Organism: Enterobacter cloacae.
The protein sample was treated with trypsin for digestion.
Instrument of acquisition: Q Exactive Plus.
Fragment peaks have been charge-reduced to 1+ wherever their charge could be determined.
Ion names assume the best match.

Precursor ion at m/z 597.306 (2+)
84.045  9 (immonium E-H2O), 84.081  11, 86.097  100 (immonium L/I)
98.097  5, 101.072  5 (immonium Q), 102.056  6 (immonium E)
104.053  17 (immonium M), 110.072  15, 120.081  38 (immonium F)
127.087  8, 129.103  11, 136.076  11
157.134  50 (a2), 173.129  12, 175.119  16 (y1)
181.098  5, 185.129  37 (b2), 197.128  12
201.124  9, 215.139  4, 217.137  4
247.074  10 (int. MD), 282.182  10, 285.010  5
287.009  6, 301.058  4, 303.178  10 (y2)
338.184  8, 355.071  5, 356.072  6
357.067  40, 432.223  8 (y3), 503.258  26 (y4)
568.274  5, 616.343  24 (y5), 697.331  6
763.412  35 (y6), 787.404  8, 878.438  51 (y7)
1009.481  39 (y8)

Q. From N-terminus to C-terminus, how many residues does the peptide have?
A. A total of 10 residues.

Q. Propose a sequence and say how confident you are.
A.
1) ALMDFLAEQR (prob. 0.90)

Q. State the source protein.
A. Adenosine deaminase (add, A0AAW6RYK0), residues 230 to 239; the same sequence is also encoded elsewhere (other genes: 1).

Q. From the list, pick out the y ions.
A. y1, y2, y3, y4, y5, y6, y7 and y8.